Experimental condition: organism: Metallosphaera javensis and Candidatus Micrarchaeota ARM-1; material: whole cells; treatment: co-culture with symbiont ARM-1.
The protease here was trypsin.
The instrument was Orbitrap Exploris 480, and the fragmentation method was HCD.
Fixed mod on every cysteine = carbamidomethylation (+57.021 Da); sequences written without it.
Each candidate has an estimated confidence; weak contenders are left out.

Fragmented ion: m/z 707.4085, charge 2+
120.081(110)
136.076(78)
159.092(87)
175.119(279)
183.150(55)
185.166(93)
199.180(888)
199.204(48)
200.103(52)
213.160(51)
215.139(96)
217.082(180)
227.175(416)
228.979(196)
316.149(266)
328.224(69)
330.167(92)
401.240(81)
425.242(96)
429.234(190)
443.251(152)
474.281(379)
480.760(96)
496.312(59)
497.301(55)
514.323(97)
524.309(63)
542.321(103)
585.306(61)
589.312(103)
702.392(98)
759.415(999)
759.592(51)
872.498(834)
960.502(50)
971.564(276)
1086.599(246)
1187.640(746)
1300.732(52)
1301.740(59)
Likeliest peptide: LLTDVIGLDWIR
How sure: 60%
Also possible: LLTDIVGLDWIR [15%]
The peaks leave doubt about the order of one residue pair.
Measured neutral mass: 1412.802 Da
Assignments for the first candidate:
| m/z | ion |
|---|---|
| 175.119 | y1 |
| 474.281 | y3 |
| 589.312 | y4 |
| 702.392 | y5 |
| 759.415 | y6 |
| 872.498 | y7 |
| 971.564 | y8 |
| 1086.599 | y9 |
| 1187.640 | y10 |
| 1300.732 | y11 |
| 227.175 | b2 |
| 328.224 | b3 |
| 443.251 | b4 |
| 542.321 | b5 |
| 425.242 | b4-H2O |
| 524.309 | b5-H2O |
| 199.180 | a2 |
| 514.323 | a5 |
| 185.166 | VI-CO internal |
| 213.160 | VI internal |
| 215.139 | LT internal |
| 217.082 | TD internal |
| 316.149 | TDV internal |
| 330.167 | LTD internal |
| 429.234 | LTDV internal |
| 159.092 | imm W |
| 1301.740 | y11 isotope |